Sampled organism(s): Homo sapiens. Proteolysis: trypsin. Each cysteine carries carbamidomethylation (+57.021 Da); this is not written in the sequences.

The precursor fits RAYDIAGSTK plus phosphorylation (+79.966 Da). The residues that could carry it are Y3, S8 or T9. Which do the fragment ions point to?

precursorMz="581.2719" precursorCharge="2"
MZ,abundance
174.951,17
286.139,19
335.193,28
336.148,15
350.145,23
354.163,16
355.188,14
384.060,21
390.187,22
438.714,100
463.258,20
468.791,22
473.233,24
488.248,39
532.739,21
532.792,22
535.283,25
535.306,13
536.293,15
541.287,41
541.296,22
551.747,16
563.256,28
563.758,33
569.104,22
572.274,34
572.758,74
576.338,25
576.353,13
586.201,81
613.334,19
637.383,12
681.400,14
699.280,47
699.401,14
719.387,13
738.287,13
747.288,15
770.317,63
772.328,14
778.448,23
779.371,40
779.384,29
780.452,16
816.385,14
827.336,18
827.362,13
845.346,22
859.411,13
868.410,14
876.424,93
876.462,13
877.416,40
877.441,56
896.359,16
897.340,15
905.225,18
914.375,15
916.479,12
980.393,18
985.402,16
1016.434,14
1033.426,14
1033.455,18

Y3 carries the modification: RAY(+79.97)DIAGSTK. The site that agrees with b4 at 586.201, b5 at 699.280 and b6 at 770.317 is Y3 and not S8. Localization to Y3 is in line with b4 at 586.201, b5 at 699.280 and b6 at 770.317; localization to T9 is not.

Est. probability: 0.99
Explained peaks: 335.193 -> y3; 463.258 -> y5; 576.338 -> y6; 586.201 -> b4; 699.280 -> b5; 350.145 -> b5^2; 770.317 -> b6; 827.336 -> b7; 914.375 -> b8; 896.359 -> b8-H2O; 897.340 -> b8-NH3; 572.274 -> prec-H2O^2; 572.758 -> prec-NH3^2